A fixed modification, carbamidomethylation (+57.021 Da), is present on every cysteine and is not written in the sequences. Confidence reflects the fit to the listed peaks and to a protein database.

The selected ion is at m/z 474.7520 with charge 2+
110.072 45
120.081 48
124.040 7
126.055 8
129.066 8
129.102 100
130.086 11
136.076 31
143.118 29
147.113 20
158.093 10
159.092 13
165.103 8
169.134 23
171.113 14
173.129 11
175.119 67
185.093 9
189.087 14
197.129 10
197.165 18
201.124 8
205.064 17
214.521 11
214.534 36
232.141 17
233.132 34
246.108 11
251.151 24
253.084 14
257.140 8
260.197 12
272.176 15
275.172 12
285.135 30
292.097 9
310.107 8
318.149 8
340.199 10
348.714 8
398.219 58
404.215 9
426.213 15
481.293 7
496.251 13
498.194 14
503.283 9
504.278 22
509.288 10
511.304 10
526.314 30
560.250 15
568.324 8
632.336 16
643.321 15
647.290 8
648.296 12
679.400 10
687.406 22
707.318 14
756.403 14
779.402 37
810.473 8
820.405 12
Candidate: KLFHLGM(ox)S [0.99]
Monoisotopic mass: 947.4899 Da
Intensity explained: 25%
Backbone bonds with an ion: 6 of 7
Source protein: Sulfide:quinone oxidoreductase, mitochondrial (SQOR, Q9Y6N5)
Protein's organism: Homo sapiens
Measured neutral mass: 947.489 Da
Interpreted peaks:
110.072 → imm(H)
120.081 → imm(F)
189.087 → y2-CH4SO
246.108 → y3-CH4SO
253.084 → y2
292.097 → y3-H2O
310.107 → y3
340.199 → b6-NH3(2+)
348.714 → b6(2+)
496.251 → y5-CH4SO
509.288 → b4-NH3
526.314 → b4
560.250 → y5
643.321 → y6-CH4SO
679.400 → b6-NH3
707.318 → y6
756.403 → y7-CH4SO
820.405 → y7

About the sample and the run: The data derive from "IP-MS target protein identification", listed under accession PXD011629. Monoclonal antibodies were used to immunoprecipitate their target proteins from cell culture extracts, maize or zebrafish tissue lysates. The specific bands, identified by comparison with a negative antibody control on SDS-PAGE and Western blot, were excised and analysed by LC-MS/MS to identify the antigen. Antibody cross-linked to CNBr-activated Sepharose 4B, pull-down from membrane or nuclear extracts; target band excised from Coomassie-stained SDS-PAGE, in-gel digested; LC-MS/MS on Q Exactive or LTQ Orbitrap Velos. Sample conditions: material: SDS-PAGE gel band of immunoprecipitate; treatment: immunoprecipitation with monoclonal antibody; extract: antibody pull-down, in-gel digest. Digestion was done with trypsin. The experiment used HCD for fragmentation.